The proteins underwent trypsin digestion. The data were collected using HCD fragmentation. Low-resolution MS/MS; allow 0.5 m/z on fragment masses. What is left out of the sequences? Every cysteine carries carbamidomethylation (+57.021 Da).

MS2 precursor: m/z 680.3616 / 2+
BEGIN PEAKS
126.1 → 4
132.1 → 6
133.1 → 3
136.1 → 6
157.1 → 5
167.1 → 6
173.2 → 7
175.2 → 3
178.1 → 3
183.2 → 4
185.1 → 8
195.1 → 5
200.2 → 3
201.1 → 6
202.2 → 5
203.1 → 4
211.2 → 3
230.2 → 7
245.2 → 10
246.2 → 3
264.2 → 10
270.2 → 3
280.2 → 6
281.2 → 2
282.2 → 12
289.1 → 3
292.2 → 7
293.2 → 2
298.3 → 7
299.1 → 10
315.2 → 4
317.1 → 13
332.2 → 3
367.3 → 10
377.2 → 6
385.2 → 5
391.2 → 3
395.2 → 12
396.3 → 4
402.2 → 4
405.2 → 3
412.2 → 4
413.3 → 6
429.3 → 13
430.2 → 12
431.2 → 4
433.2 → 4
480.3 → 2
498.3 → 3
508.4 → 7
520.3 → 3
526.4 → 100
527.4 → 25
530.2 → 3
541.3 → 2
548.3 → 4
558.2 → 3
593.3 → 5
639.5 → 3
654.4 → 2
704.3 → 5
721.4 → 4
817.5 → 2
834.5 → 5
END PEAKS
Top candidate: DSNLYQLPPSLL
Match probability: 99%
Elemental formula: C62H98N14O20; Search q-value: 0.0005; Observed mass: 1358.709 Da; Termini: one end was not made by the enzyme; Residues whose order the peaks leave open: D1-N3
Matched peaks: 132.1 = y1; 136.1 = imm. Y; 175.2 = a2; 185.1 = b2-H2O; 245.2 = y2; 289.1 = a3; 299.1 = b3-H2O; 317.1 = b3; 332.2 = y3; 402.2 = a4; 412.2 = b4-H2O; 429.3 = y4; 430.2 = b4; 431.2 = b4 13C; 508.4 = y5-H2O; 526.4 = y5; 527.4 = y5 13C; 593.3 = b5; 639.5 = y6; 704.3 = b6-NH3; 721.4 = b6; 817.5 = b7-NH3; 834.5 = b7